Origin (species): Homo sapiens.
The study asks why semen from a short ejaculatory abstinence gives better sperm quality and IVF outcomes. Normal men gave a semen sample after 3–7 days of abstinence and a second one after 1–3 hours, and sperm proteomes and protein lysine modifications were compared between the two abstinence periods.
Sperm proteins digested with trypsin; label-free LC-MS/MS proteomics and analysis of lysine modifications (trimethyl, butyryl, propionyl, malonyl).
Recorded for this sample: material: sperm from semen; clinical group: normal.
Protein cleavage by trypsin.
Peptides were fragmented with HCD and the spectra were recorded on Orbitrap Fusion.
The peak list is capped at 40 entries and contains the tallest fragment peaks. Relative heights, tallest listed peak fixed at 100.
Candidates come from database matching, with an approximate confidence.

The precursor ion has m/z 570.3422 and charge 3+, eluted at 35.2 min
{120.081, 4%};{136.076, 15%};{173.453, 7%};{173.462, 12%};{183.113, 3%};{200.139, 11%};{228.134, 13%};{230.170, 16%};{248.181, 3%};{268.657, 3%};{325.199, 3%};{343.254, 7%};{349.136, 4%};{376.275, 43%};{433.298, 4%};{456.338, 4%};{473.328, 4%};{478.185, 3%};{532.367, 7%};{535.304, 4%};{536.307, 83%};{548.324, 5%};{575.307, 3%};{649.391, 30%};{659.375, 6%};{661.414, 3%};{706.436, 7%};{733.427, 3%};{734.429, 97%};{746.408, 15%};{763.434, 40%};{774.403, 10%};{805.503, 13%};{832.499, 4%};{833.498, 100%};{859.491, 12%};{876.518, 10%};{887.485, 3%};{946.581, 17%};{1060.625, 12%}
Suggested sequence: (+229.16)-ILDYVINLC(+57.02)K(+229.16), confident, 99%
Mods: a TMT 6/10/11-plex tag on the N-terminus, carbamidomethylation on C9 and a TMT 6/10/11-plex tag on K10; Elemental formula: C73[13C]8H135N15[15N]2O20S; Monoisotopic mass: 1707.9999 Da; Precursor error: +2.8 ppm; Share of listed intensity explained: 86%; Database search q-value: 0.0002; Organism: Homo sapiens; Measured neutral mass: 1708.005 Da
Ions assigned:
136.076 imm(Y)
200.139 int. IN-CO
228.134 int. IN
230.170 whole tag
268.657 y2²⁺
325.199 y3²⁺
343.254 b1
376.275 y1
456.338 b2
536.307 y2
649.391 y3
706.436 a4
734.429 b4
746.408 y4-NH3
763.434 y4
805.503 a5
833.498 b5
859.491 y5-NH3
876.518 y5
946.581 b6
1060.625 b7